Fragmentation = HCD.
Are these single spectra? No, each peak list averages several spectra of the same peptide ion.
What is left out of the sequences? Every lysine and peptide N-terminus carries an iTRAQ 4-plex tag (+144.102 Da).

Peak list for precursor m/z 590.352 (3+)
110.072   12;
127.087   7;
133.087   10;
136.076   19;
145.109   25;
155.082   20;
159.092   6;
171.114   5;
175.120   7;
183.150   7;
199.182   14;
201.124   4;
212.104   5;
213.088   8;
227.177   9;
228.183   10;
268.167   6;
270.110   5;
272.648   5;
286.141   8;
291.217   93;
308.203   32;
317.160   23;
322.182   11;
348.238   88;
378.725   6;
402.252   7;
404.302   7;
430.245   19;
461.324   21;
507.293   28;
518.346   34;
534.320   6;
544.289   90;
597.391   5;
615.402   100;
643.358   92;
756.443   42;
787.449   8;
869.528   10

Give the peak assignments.
291.22 → y(1) +K
348.24 → y(2) +G
461.32 → y(3) +L
518.35 → y(4) +G
615.40 → y(5) +P
308.20 → y(5)++
787.45 → y(7) +GD
317.16 → b(2) +GD
430.25 → b(3) +I
544.29 → b(4) +N
643.36 → b(5) +V
756.44 → b(6) +L
869.53 → b(7) +L
402.25 → a(3)
127.09 → internal PG-CO
155.08 → internal PG
171.11 → internal LG
199.18 → internal LL-CO
213.09 → internal DP
227.18 → internal LL
268.17 → internal PGL
270.11 → internal GDP
286.14 → internal LGD
145.11 → intact tag

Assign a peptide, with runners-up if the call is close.
GDINVLLLGDPGLGK
Certainty: high, 99%
Other contenders: nothing close

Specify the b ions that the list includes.
b2, b3, b4, b5, b6 and b7.